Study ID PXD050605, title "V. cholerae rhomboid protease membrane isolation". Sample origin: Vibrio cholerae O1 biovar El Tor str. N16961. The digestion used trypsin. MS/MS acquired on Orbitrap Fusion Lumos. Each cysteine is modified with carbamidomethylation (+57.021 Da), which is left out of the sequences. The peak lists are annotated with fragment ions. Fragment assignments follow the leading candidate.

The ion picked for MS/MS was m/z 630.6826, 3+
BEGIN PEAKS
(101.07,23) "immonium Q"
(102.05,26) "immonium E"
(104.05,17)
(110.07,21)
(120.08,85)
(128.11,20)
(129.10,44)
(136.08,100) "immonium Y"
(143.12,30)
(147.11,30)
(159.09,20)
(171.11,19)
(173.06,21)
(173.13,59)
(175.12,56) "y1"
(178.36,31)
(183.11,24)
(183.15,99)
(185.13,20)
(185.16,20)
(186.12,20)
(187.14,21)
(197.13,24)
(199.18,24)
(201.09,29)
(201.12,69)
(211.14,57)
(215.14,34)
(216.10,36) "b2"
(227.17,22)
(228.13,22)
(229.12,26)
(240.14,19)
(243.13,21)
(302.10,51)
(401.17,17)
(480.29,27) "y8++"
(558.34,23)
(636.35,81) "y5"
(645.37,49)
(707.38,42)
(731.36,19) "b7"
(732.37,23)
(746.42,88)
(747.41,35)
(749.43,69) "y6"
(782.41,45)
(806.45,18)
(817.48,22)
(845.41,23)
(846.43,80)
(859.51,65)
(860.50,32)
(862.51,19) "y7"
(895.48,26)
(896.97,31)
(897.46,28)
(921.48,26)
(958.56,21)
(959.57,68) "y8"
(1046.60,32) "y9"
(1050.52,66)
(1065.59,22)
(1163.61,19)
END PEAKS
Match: SQTLAETLSPLIGQLYR
How sure: confident
Precursor error: +0.1 ppm; Bonds covered: 8 of 16; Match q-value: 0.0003; Protein match: Glyceraldehyde 3-phosphate dehydrogenase (VC_A0843, Q9KLA3); Species: Vibrio cholerae; Stretches of unproven order: S1-Q2, T3-T7, G13-Y16